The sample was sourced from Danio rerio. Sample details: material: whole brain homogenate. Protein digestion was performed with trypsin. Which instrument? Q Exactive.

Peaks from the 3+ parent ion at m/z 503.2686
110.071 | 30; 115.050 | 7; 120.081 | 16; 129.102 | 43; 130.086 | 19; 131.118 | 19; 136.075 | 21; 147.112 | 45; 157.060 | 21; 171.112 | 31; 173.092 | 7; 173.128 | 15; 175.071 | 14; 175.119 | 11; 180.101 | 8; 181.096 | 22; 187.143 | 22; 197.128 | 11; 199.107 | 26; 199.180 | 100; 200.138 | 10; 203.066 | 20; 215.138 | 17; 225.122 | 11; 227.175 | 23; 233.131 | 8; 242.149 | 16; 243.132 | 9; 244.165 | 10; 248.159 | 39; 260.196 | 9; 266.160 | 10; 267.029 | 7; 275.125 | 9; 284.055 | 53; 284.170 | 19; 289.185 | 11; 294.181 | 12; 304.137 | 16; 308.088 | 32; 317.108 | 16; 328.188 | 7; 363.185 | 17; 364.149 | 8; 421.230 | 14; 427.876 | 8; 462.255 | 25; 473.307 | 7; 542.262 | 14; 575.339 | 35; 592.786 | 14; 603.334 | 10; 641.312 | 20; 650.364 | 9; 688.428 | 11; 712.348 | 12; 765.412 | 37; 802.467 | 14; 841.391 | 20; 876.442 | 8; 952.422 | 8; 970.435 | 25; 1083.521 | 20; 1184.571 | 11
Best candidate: IIPTLEEYQHHK 99%
PTMs: none
Chemical formula: C69H106N18O20
Theoretical neutral mass: 1506.7831 Da
Mass error: +0.6 ppm
Intensity explained: 40%
Bonds covered: 9 of 11
Protein: Heterogeneous nuclear ribonucleoprotein K (hnrnpk, F1QWB4)
Neutral mass: 1506.784 Da
Order taken from the database: Y8-Q9
Assignments:
m/z 147.112: y1 +K
m/z 284.170: y2 +H
m/z 421.230: y3 +H
m/z 712.348: y5 +YQ
m/z 841.391: y6 +E
m/z 970.435: y7 +E
m/z 1083.521: y8 +L
m/z 542.262: y8^2
m/z 1184.571: y9 +T
m/z 592.786: y9^2
m/z 641.312: y10^2 +P
m/z 427.876: y10^3
m/z 227.175: b2 +II
m/z 129.102: y1-H2O
m/z 130.086: y1-NH3
m/z 266.160: y2-H2O
m/z 952.422: y7-H2O
m/z 199.180: a2
m/z 110.071: immonium H
m/z 136.075: immonium Y
Another precursor seems to contribute: SDNLLVDTK, charge 2, m/z 502.77; its peaks: b2 203.066, y2 248.159, b3 317.108, y3 363.185, y4 462.255, y5 575.339, y7 802.467